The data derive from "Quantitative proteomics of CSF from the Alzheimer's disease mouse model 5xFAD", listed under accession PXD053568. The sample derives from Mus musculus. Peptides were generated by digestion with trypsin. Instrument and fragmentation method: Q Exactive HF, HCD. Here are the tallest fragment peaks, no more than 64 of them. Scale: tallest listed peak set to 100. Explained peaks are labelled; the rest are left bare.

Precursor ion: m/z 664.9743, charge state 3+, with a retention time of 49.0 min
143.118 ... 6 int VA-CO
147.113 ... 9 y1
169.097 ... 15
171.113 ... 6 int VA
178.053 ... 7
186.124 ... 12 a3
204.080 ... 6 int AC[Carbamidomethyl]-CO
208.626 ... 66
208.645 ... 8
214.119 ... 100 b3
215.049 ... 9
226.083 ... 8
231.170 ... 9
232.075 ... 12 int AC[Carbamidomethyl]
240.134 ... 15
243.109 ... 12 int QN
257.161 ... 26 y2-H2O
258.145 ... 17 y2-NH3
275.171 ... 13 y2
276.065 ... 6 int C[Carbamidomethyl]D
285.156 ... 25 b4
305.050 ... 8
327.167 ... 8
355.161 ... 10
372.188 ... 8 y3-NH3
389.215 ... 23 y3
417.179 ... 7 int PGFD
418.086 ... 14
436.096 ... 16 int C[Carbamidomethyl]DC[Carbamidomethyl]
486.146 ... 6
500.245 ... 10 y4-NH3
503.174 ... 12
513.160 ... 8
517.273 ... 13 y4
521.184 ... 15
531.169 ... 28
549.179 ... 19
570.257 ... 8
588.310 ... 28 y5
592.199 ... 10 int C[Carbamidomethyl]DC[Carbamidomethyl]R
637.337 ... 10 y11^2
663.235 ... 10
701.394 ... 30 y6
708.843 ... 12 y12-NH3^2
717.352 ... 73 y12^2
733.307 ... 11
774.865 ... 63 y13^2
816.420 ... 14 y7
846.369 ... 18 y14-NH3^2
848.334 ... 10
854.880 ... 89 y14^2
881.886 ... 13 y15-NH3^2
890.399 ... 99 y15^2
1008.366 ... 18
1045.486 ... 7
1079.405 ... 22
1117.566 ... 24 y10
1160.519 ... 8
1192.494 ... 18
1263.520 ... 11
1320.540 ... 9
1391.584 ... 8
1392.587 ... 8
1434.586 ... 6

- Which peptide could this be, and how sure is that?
  GGVAC[Carbamidomethyl]DC[Carbamidomethyl]RPGFDLAQNQK, almost certain

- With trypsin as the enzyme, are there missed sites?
  No missed cleavages.

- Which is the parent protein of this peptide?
  Signal peptide, CUB and EGF-like domain-containing protein 1 (Scube1, Q6NZL8), residues 183 to 200.

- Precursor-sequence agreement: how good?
  With a calculated m/z of 664.9720, the error comes to +3.5 ppm.

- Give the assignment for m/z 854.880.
  The signal at m/z 854.880 corresponds to y14^2, namely the last 14 residues (CDCRPGFDLAQNQK), charge 2+.